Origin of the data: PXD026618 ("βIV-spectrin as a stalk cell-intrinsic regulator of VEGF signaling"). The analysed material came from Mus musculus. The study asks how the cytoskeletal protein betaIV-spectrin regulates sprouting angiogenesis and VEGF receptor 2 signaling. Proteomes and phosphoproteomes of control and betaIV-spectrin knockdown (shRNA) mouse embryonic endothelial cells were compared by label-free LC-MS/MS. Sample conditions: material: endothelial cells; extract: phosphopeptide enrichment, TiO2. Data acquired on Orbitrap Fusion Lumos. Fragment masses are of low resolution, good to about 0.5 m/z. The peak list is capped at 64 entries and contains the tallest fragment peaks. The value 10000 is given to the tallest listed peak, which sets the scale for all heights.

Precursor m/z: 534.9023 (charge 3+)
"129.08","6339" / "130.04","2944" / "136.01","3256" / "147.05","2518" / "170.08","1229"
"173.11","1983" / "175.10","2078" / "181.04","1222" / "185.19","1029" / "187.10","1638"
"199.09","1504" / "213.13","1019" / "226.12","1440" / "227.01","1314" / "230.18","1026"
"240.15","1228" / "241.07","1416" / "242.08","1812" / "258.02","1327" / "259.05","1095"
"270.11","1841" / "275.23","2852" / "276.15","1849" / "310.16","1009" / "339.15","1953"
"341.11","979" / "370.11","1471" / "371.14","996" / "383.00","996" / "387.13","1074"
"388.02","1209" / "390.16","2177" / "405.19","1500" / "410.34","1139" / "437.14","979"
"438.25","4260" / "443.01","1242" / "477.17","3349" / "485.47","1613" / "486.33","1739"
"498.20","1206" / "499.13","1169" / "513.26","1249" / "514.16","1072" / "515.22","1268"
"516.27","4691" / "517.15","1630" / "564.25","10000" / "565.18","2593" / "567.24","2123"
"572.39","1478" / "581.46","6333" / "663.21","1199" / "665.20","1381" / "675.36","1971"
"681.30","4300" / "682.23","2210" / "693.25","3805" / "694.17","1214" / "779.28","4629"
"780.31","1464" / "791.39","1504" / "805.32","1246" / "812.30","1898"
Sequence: RLS(+79.97)VENMESSSQR
Match confidence: firm, 99%
Calculated monoisotopic mass: 1601.6869 Da | Source protein: E3 ubiquitin-protein ligase RLIM (Rlim, Q9WTV7) | Position in protein: 161-173 | Organism: Mus musculus | Observed mass: 1601.685 Da | Residues the ladder does not order: R1-L2, V4-E5, S11-Q12
Fragment annotation:
175.10,y1
390.16,y3
477.17,y4
564.25,y5
693.25,y6
270.11,b2
136.01,b2²⁺
437.14,b3
665.20,b5
779.28,b6
339.15,b3-H3PO4
170.08,b3-H3PO4²⁺
438.25,b4-H3PO4
567.24,b5-H3PO4
681.30,b6-H3PO4
341.11,b6-H3PO4²⁺
812.30,b7-H3PO4
129.08,a1
565.18,y5 M+1
682.23,b6-H3PO4 M+1
694.17,y6 M+1
780.31,b6 M+1